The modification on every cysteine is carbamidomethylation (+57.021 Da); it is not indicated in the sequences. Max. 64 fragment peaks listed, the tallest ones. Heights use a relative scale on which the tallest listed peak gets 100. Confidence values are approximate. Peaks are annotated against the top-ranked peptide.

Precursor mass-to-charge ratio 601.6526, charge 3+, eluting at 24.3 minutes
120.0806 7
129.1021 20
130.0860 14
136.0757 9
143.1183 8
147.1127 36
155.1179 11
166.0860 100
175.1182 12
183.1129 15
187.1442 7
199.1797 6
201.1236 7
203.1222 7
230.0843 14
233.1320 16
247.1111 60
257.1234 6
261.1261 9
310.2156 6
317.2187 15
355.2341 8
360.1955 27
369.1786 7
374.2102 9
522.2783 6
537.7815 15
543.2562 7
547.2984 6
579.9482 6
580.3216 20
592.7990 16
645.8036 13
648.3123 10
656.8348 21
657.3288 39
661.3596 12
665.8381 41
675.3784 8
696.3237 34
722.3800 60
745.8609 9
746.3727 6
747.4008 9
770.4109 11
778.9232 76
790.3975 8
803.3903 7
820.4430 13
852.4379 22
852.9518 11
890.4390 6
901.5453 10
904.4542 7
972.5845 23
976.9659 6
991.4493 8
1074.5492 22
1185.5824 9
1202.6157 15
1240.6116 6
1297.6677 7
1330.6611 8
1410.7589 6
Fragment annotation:
147.1127 y1 +K
317.2187 y3 +AV
675.3784 y6 +RSD
790.3975 y7 +D
904.4542 y8 +N
1074.5492 y10 +GL
537.7815 y10^2
1202.6157 y11 +Q
1330.6611 y12 +Q
665.8381 y12^2
722.3800 y13^2 +L
778.9232 y14^2 +L
852.4379 y15^2 +M[Oxidation]
247.1111 b2 +VM[Oxidation]
360.1955 b3 +L
129.1021 y1-H2O
130.0860 y1-NH3
1185.5824 y11-NH3
592.7990 y11-H2O^2
656.8348 y12-H2O^2
657.3288 y12-NH3^2
770.4109 y14-NH3^2
820.4430 y15-CH4SO^2
183.1129 b2-CH4SO
580.3216 precursor-CH4SO^3
233.1320 int(M[Oxidation]L-CO)
257.1234 int(QQ)
261.1261 int(M[Oxidation]L)
355.2341 int(LLQ)
374.2102 int(M[Oxidation]LL)
Ranked matches:
- VM[Oxidation]LLQQGLNDRSDAVK	near certain
Calculated monoisotopic mass: 1801.9356 Da
Explained intensity: 61%
Taxon: Homo sapiens

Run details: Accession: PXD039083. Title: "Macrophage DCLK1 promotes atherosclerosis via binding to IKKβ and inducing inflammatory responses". The sample comes from Homo sapiens. The digestion used trypsin. Instrument: Q Exactive Plus (fragmentation by HCD).